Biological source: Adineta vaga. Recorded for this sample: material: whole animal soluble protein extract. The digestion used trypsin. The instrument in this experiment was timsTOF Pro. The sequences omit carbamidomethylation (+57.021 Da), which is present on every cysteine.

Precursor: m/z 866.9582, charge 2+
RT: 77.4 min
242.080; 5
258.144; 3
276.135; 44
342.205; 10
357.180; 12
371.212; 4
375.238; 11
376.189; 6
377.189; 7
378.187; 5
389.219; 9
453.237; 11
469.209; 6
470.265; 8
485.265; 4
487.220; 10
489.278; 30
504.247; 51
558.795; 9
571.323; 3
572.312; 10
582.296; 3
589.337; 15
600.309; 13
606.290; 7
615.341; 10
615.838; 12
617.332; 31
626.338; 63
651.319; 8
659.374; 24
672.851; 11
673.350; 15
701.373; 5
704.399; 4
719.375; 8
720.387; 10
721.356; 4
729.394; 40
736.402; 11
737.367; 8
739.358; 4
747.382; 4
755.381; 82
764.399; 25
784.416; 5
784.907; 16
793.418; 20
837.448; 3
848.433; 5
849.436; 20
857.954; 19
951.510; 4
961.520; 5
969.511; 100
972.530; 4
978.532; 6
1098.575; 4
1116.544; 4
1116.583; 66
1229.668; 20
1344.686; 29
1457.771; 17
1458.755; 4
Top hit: FQLDIFTLEHNSLR
Confidence in the match: very strong
Also possible: none
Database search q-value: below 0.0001 | Neutral mass: 1731.902 Da
Marked peaks: 276.135 [b2], 342.205 [int LDI], 357.180 [int QLD], 371.212 [b3-H2O], 375.238 [y3], 376.189 [int DIF], 389.219 [b3], 470.265 [int QLDI], 485.265 [y8^2+], 487.220 [b4-NH3], 489.278 [y4], 504.247 [b4], 558.795 [y9^2+], 589.337 [a5], 600.309 [b5-NH3], 615.341 [y10^2+], 615.838 [y10^2+ isotope], 617.332 [b5], 626.338 [y5], 672.851 [y11^2+], 673.350 [y11^2+ isotope], 720.387 [y12-H2O^2+], 729.394 [y12^2+], 736.402 [a6], 737.367 [y6-H2O], 747.382 [b6-NH3], 755.381 [y6], 764.399 [b6], 784.416 [y13-H2O^2+], 784.907 [y13-NH3^2+], 793.418 [y13^2+], 857.954 [p-H2O^2+], 951.510 [y8-H2O], 969.511 [y8], 978.532 [b8], 1098.575 [y9-H2O], 1116.583 [y9], 1229.668 [y10], 1344.686 [y11], 1457.771 [y12]